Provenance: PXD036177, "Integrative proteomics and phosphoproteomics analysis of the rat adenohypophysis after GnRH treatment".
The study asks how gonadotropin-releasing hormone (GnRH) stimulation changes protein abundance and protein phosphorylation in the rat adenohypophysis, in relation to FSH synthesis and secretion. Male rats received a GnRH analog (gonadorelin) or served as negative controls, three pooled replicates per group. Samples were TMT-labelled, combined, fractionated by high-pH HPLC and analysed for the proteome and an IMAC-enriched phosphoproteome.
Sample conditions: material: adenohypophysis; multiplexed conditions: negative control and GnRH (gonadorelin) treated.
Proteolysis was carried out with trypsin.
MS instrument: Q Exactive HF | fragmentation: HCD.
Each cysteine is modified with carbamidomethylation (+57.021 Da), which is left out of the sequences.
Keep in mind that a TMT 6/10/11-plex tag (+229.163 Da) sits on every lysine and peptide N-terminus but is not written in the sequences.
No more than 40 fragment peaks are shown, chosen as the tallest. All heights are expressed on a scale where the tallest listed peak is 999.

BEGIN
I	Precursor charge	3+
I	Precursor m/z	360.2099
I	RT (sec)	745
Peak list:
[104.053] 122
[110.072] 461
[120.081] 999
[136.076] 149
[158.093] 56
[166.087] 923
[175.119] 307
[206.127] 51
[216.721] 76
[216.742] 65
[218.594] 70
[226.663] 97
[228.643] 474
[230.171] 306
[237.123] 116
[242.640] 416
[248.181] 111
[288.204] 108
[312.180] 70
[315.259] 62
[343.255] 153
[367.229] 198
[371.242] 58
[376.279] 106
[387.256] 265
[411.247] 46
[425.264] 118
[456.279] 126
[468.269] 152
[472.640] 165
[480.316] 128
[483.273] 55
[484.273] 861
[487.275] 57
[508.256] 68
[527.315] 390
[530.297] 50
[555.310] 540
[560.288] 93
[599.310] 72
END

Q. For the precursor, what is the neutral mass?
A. 1077.608 Da, which is the difference m/z − 1.00728 multiplied by 3.

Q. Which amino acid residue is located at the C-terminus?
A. Arginine, i.e. R.

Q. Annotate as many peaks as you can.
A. 104.053 immonium M | 110.072 immonium H | 158.093 y1-NH3 | 175.119 y1 | 206.127 y3^2 | 230.171 tag ion | 315.259 a1 | 343.255 b1 | 411.247 y3 | 468.269 y4 | 480.316 b2 | 599.310 y5

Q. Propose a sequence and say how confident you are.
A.
  LHMGHVR - 0.99

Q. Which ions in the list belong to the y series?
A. y1, y3, y4 and y5.

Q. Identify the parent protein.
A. leucine--tRNA ligase (Lars2, A0A8I5ZU78), residues 96 to 102.

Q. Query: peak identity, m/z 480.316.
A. It is b2 at m/z 480.316: the first 2 residues (LH), charge 1+.

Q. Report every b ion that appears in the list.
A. b1 and b2.